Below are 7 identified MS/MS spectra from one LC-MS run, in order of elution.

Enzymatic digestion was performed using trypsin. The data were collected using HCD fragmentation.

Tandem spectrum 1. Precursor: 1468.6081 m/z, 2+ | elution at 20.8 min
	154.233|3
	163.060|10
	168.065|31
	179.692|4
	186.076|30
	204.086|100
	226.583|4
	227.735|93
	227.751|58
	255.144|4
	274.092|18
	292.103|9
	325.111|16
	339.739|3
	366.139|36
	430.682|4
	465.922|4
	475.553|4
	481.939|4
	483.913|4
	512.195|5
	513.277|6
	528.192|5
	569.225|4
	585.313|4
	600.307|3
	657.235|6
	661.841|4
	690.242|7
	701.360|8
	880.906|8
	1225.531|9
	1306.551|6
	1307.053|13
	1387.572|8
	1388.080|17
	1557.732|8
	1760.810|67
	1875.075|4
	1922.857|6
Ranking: {"VIC(cam)TGPNDTSPGSPR carrying about 1378 Da of N-glycan of unsettled composition": "90%"}
Peak identities:
168.065 → oxonium HexNAc-2H2O
186.076 → oxonium HexNAc-H2O
204.086 → oxonium HexNAc
255.144 → y2-NH3
366.139 → oxonium HexHexNAc
513.277 → y5
528.192 → oxonium Hex2HexNAc
600.307 → y6
701.360 → y7
880.906 → Y1^2
1225.531 → Y5^2
1557.732 → Y0
1760.810 → Y1

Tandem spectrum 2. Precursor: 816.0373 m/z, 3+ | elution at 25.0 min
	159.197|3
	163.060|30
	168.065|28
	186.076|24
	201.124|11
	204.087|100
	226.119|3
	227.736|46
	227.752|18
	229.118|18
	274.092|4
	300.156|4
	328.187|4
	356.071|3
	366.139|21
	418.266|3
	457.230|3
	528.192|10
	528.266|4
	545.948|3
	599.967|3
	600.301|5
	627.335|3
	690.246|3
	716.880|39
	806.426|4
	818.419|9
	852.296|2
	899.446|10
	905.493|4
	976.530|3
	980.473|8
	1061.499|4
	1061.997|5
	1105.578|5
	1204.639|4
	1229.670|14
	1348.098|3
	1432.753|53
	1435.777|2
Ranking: {"VEVEAVN(HexNAc2Hex5)ATAVK": "90%"}
Residues whose order the peaks leave open: V1-E2, N7-A8, T9-K12
Peak identities:
168.065 → oxonium HexNAc-2H2O
186.076 → oxonium HexNAc-H2O
201.124 → a2
204.087 → oxonium HexNAc
229.118 → b2
300.156 → internal VEA
328.187 → b3
366.139 → oxonium HexHexNAc
418.266 → y4
457.230 → b4
528.192 → oxonium Hex2HexNAc
528.266 → b5
545.948 → Y2^3
599.967 → Y3^3
600.301 → Y3^3 iso1
627.335 → b6
716.880 → Y1^2
818.419 → Y2^2
899.446 → Y3^2
980.473 → Y4^2
1061.499 → Y5^2
1061.997 → Y5^2 iso1
1229.670 → Y0
1432.753 → Y1

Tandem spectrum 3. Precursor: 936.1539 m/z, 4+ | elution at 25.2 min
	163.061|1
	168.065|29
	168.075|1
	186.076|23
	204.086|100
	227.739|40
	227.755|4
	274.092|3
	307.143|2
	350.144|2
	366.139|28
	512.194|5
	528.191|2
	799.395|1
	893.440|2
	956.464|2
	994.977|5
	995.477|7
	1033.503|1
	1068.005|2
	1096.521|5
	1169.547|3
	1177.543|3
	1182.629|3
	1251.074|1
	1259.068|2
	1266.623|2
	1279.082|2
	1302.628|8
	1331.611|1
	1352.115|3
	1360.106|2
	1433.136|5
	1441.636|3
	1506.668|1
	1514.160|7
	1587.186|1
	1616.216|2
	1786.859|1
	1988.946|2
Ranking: {"LNQASFHSAPNVNVC(cam)K with an N-glycan of about 1956 Da, composition not settled": "90%"}
Peak identities:
168.065 → oxonium HexNAc-2H2O
186.076 → oxonium HexNAc-H2O
204.086 → oxonium HexNAc
307.143 → y2
366.139 → oxonium HexHexNAc
512.194 → oxonium HexHexNAcFuc
528.191 → oxonium Hex2HexNAc
893.440 → Y0^2
956.464 → b9
994.977 → Y1^2
995.477 → Y1^2 iso1
1068.005 → Y1+Fuc^2
1096.521 → Y2^2
1169.547 → Y2+Fuc^2
1177.543 → Y3^2
1266.623 → b12
1988.946 → Y1

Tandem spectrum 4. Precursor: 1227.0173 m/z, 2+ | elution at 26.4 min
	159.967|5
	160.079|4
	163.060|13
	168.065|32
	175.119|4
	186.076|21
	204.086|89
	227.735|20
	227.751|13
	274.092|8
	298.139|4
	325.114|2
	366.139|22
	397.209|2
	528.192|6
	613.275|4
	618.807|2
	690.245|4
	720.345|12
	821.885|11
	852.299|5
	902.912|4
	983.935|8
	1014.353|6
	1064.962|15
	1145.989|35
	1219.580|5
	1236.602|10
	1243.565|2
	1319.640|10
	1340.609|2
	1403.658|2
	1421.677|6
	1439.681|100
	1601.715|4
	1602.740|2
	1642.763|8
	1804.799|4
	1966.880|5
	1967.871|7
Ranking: {"VPAELNGSMYR carrying about 1216 Da of N-glycan of unsettled composition": "90%"}
Peak identities:
168.065 → oxonium HexNAc-2H2O
175.119 → y1
186.076 → oxonium HexNAc-H2O
204.086 → oxonium HexNAc
298.139 → y5-H2O^2
366.139 → oxonium HexHexNAc
397.209 → b4
528.192 → oxonium Hex2HexNAc
613.275 → y5
618.807 → Y0^2
720.345 → Y1^2
821.885 → Y2^2
902.912 → Y3^2
983.935 → Y4^2
1064.962 → Y5^2
1236.602 → Y0
1439.681 → Y1
1642.763 → Y2
1804.799 → Y3
1966.880 → Y4
1967.871 → Y4 iso1

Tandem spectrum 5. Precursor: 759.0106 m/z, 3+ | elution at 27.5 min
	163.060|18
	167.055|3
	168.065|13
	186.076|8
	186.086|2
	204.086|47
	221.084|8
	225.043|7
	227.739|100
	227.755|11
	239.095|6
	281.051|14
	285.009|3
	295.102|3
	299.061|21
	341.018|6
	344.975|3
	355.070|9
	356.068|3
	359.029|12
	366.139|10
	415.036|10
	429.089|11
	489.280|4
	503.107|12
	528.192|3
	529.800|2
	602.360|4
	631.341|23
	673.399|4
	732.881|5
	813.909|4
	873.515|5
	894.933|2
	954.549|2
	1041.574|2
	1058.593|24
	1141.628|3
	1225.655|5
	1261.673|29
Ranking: {"N(HexNAc2Hex5)ASLAISNLR": "90%"}
Residues whose order the peaks leave open: N1-A2, S3-L4, S7-R10
Peak identities:
168.065 → oxonium HexNAc-2H2O
186.076 → oxonium HexNAc-H2O
186.086 → b2
204.086 → oxonium HexNAc
366.139 → oxonium HexHexNAc
489.280 → y4
528.192 → oxonium Hex2HexNAc
529.800 → Y0^2
602.360 → y5
631.341 → Y1^2
673.399 → y6
732.881 → Y2^2
813.909 → Y3^2
873.515 → y8
894.933 → Y4^2
1058.593 → Y0
1261.673 → Y1

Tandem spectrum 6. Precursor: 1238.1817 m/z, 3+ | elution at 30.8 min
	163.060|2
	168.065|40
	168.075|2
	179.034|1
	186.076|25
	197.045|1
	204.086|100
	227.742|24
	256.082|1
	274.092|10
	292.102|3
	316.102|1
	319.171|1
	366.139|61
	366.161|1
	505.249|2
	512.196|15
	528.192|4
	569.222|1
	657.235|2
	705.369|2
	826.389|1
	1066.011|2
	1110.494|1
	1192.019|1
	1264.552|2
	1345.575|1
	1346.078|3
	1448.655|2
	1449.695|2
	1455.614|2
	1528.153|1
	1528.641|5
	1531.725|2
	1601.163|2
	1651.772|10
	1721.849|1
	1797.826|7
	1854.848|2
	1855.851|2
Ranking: {"ETWNN(HexNAc5Hex5Fuc1NeuAc1)VTVWGSR isolated at M+1": "90%"}
Residues whose order the peaks leave open: E1-V6, T7-V8, G10-R12
Peak identities:
168.065 → oxonium HexNAc-2H2O
186.076 → oxonium HexNAc-H2O
204.086 → oxonium HexNAc
274.092 → oxonium NeuAc-H2O
292.102 → oxonium NeuAc
319.171 → y3
366.139 → oxonium HexHexNAc
505.249 → y4
512.196 → oxonium HexHexNAcFuc
528.192 → oxonium Hex2HexNAc
657.235 → oxonium HexHexNAcNeuAc
705.369 → y6
826.389 → Y1^2
1651.772 → Y1
1797.826 → Y1+Fuc
1854.848 → Y2
1855.851 → Y2 iso1

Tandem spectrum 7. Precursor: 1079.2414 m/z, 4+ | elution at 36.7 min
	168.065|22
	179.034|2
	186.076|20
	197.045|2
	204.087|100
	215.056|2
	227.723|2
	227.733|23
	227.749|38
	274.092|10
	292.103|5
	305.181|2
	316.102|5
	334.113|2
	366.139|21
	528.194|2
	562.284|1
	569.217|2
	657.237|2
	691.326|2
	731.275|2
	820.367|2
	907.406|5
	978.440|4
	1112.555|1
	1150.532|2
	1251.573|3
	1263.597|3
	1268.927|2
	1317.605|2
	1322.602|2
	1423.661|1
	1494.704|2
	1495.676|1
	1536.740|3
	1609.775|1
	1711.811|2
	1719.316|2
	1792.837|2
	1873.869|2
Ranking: {"LHPNVTLDGESLVATATATASEEQEGTK carrying about 1445 Da of N-glycan of unsettled composition": "90%"}
Peak identities:
168.065 → oxonium HexNAc-2H2O
186.076 → oxonium HexNAc-H2O
204.087 → oxonium HexNAc
305.181 → y3
366.139 → oxonium HexHexNAc
528.194 → oxonium Hex2HexNAc
562.284 → y5
691.326 → y6
820.367 → y7
907.406 → y8
978.440 → y9
1150.532 → y11
1251.573 → y12
1322.602 → y13
1423.661 → y14
1494.704 → y15
1536.740 → Y1^2
1609.775 → Y1+Fuc^2
1719.316 → Y3^2